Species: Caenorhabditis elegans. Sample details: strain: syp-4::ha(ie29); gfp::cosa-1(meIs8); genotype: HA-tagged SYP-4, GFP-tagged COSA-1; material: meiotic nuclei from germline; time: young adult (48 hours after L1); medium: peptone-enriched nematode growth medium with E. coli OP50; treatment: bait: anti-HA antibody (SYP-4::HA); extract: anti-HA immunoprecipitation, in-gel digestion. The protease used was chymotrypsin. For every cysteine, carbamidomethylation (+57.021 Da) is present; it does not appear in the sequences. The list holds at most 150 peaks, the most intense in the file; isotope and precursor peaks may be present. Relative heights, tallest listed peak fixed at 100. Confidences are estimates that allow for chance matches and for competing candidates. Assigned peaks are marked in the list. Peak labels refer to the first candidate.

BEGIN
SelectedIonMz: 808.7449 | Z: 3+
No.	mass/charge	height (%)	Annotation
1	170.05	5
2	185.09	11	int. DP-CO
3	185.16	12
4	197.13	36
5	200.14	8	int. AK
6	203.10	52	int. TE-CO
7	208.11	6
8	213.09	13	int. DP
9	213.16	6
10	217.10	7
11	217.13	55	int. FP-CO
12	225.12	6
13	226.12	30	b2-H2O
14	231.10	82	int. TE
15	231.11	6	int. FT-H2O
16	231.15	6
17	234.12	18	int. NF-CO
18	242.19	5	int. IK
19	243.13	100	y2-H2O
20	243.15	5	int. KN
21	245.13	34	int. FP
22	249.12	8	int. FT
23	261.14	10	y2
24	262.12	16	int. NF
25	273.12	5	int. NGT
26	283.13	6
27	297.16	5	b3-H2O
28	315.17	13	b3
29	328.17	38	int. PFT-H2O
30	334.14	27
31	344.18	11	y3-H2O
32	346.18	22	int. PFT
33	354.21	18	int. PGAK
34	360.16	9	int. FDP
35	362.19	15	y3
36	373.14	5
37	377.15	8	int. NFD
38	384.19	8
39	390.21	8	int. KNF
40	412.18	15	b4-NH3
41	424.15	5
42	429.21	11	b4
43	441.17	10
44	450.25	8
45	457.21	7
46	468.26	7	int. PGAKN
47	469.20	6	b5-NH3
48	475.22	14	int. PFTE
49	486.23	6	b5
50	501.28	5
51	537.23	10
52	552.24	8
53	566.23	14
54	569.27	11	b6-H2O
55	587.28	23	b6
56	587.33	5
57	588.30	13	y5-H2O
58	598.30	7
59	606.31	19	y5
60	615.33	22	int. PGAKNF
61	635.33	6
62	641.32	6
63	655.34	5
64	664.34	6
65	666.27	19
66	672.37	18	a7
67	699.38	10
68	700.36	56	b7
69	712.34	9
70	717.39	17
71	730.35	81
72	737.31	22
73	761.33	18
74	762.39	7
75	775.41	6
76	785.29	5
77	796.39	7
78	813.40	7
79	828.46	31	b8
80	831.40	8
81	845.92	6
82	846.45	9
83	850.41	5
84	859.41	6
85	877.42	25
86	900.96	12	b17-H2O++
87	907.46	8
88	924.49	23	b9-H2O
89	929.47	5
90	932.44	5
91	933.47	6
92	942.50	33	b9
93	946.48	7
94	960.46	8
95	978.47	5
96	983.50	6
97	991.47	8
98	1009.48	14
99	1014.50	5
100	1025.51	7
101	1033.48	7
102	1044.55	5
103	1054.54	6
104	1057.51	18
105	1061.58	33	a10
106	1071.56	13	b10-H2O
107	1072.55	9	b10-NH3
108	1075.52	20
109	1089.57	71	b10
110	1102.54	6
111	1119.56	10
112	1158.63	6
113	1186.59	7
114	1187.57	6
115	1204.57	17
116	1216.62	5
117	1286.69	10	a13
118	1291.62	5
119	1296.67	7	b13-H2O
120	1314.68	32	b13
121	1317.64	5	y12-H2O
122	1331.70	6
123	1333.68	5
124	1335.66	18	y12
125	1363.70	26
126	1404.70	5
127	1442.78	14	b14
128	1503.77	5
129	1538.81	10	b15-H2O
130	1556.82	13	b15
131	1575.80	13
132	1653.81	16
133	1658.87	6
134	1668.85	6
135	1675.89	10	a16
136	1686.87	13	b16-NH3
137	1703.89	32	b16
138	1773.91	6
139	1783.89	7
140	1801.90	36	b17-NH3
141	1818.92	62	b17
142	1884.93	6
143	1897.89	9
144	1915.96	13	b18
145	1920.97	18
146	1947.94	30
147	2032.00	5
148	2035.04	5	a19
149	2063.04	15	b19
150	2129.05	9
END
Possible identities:
1) KDANGTIKNFPGAKNFDPFTEL 99%
Mods: none | Matched intensity: 60% | Source protein: Glutamate dehydrogenase (gdh-1, Q23621) | Location: 330-351 | Measured neutral mass: 2423.213 Da | Stretches of unproven order: K1-A3, P11-A13, E21-L22